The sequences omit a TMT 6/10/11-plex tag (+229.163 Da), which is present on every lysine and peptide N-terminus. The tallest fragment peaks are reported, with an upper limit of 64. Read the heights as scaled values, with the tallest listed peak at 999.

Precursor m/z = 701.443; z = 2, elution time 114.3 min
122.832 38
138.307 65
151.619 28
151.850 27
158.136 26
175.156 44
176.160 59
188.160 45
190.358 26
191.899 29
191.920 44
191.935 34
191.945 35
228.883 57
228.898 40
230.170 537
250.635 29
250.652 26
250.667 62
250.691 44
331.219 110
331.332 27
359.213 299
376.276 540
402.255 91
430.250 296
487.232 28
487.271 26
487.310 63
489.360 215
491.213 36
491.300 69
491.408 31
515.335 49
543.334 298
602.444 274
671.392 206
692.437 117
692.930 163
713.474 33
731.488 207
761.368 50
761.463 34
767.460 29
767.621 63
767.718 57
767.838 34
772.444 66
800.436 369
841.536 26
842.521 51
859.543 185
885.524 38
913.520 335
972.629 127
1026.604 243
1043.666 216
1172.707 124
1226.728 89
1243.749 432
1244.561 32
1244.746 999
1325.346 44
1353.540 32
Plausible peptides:
#1 EALQELIK, probability 0.99
Modifications: only the fixed ones
Elemental formula: C58[13C]8H114N12[15N]2O18
Theoretical neutral mass: 1400.8645 Da
Intensity explained: 63%
Bonds covered: 7 of 7
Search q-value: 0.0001
Neutral mass: 1400.871 Da
Stretches of unproven order: none
Interpreted peaks: cleaved tag at 230.170, a1 at 331.219, b1 at 359.213, y1 at 376.276, a2 at 402.255, b2 at 430.250, y2 at 489.360, a3 at 515.335, b3 at 543.334, y3 at 602.444, b4 at 671.392, p-H2O++ at 692.437, p-NH3++ at 692.930, y4-H2O at 713.474, y4 at 731.488, a5 at 772.444, b5 at 800.436, y5-H2O at 841.536, y5-NH3 at 842.521, y5 at 859.543, a6 at 885.524, b6 at 913.520, y6 at 972.629, b7 at 1026.604, y7 at 1043.666

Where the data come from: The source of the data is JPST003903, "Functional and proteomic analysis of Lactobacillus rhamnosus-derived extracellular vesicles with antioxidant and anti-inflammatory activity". The biological source of the sample is Lacticaseibacillus rhamnosus. Sample conditions: strain: BS-Pro-8 (KCTC 15876BP); material: bacterial vesicles (extracellular vesicles and cell-derived vesicles, pooled); method: TMT 6-plex, nano-LC C18, Orbitrap Exploris 480; tmt channels: extracellular vesicles and cell-derived vesicles. The peptides result from digestion with trypsin. Fragmentation by HCD.